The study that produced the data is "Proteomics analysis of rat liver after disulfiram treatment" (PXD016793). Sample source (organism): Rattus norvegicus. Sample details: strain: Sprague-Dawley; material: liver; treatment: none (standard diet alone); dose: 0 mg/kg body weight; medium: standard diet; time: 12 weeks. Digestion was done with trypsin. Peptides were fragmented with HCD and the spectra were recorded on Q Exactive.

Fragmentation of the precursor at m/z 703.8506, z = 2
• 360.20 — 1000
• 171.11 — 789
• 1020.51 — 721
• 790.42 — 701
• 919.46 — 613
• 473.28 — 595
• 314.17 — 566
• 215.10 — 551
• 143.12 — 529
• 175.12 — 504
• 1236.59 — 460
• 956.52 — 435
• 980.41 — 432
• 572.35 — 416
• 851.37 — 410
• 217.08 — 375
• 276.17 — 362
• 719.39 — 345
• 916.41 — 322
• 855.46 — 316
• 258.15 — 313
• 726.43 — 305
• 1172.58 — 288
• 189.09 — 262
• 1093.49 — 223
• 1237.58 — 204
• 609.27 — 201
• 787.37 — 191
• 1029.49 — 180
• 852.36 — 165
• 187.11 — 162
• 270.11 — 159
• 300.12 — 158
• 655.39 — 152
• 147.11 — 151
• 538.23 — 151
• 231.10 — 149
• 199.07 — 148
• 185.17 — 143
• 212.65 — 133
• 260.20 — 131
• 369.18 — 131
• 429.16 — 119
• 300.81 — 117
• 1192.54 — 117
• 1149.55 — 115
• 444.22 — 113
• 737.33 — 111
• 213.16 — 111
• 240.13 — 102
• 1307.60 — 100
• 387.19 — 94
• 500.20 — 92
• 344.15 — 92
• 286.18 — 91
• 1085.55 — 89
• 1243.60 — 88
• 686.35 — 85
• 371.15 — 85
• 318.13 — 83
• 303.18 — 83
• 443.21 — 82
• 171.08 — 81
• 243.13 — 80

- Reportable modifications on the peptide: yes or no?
  Yes, record oxidation on M8.

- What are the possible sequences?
  1) VASETEAM(ox)VLGQR [0.99]

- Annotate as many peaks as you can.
  143.12 is a2, 171.11 is b2, 175.12 is y1, 185.17 is internal VL-CO, 189.09 is internal SE-CO, 199.07 is internal SE-H2O, 213.16 is internal VL, 217.08 is internal SE, 231.10 is internal ET, 240.13 is b3-H2O, 258.15 is b3, 300.12 is internal SET-H2O, 303.18 is y2, 318.13 is internal SET, 360.20 is y3, 369.18 is b4-H2O, 387.19 is b4, 473.28 is y4, 572.35 is y5, 655.39 is y6-CH4SO, 719.39 is y6, 726.43 is y7-CH4SO, 790.42 is y7, 916.41 is b9-H2O, 919.46 is y8, 956.52 is y9-CH4SO, 1020.51 is y9, 1029.49 is b10-H2O, 1149.55 is y10, 1236.59 is y11, 1307.60 is y12
Probable co-eluting peptide: VDVLENQAM(ox)DTR/2 at m/z 703.83, with 215.10 is b2, 276.17 is y2, 314.17 is b3, 538.23 is y4, 609.27 is y5, 737.33 is y6, 851.37 is y7, 980.41 is y8, 1093.49 is y9